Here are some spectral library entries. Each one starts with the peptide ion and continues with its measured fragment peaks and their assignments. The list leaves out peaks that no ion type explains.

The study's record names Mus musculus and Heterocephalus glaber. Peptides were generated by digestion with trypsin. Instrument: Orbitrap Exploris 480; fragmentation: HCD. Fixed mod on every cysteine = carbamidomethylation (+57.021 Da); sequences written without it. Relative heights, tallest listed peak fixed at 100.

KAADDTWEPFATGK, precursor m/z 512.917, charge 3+
120.0812 100 immonium F
129.1025 95 y1-H2O
130.0868 12 y1-NH3
147.1132 28 y1
159.0923 80 immonium W
187.1069 13 y2-NH3
204.1350 25 y2
305.1831 35 y3
310.6757 34 y6^2
376.2208 32 y4
386.2059 17 b4
523.2892 29 y5
602.2803 33 b6
620.3419 98 y6
731.3720 15 y7-H2O
770.3488 15 b7-H2O
788.3630 36 b7
Confidence: almost certain

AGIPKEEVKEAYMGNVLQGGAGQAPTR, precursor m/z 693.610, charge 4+
136.0760 6 immonium Y
172.0721 4 int(GN)
175.1195 4 y1
186.0885 7 int(QG)
226.1554 7 int(PK)
242.1496 13 b3
243.1104 2 int(QGG)
257.1252 3 int(AGQ)
271.1396 2 int(GNV)
303.1125 4 int(MGN)
356.1933 5 y3-NH3
373.2199 21 y3
402.1795 2 int(MGNV)
427.2295 2 y4-NH3
444.2570 22 y4
462.7369 17 y10-H2O^2
471.7421 4 y10^2
484.2379 2 int(PKEE)
528.2906 2 y11^2
555.2936 3 y5-NH3
572.3158 9 y5
572.9554 3 b16^3
576.8173 2 b11^2
583.3077 8 int(PKEEV)
596.3367 3 b6
612.3087 5 y6-NH3
629.3380 41 y6
658.3434 4 b12^2
700.3745 13 y7
719.8630 2 y15-H2O^2
743.8694 3 b14-NH3^2
752.3828 7 b14^2
757.3948 26 y8
797.3939 3 y9-NH3
800.8899 10 b15-NH3^2
809.4023 43 b15^2
814.4178 100 y9
824.4512 13 b8
849.9294 3 b16-H2O^2
850.4141 6 b16-NH3^2
858.9389 21 b16^2
924.4698 4 y10-H2O
925.4491 18 y10-NH3
942.4767 60 y10
1055.5647 7 y11
1152.6223 3 b11
Confidence: almost certain

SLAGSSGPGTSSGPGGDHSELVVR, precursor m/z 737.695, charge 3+
155.0820 6 int(GP)
173.1287 100 a2
175.1198 22 y1
201.1236 77 b2
212.1033 6 int(GPG)
216.0992 11 int(AGS)
272.1609 13 b3
299.1352 7 int(SGPG)
373.2574 14 y3
398.2032 7 b5-H2O
486.3397 14 y4
583.3041 20 y11^2
611.8139 21 y12^2
655.3349 25 y13^2
698.8522 29 y14^2
702.4150 21 y6
749.3740 25 y15^2
777.8716 18 y16^2
817.4025 18 y17-H2O^2
826.4059 90 y17^2
839.4768 31 y7
845.9074 12 y18-H2O^2
854.9213 50 y18^2
889.4172 9 y19-H2O^2
898.4391 33 y19^2
941.9649 10 y20^2
970.4716 17 y21^2
1005.9744 21 y22^2
1011.5112 17 y9
1165.5948 46 y11
1222.6263 35 y12
1309.6501 22 y13
1396.6801 20 y14
Confidence: almost certain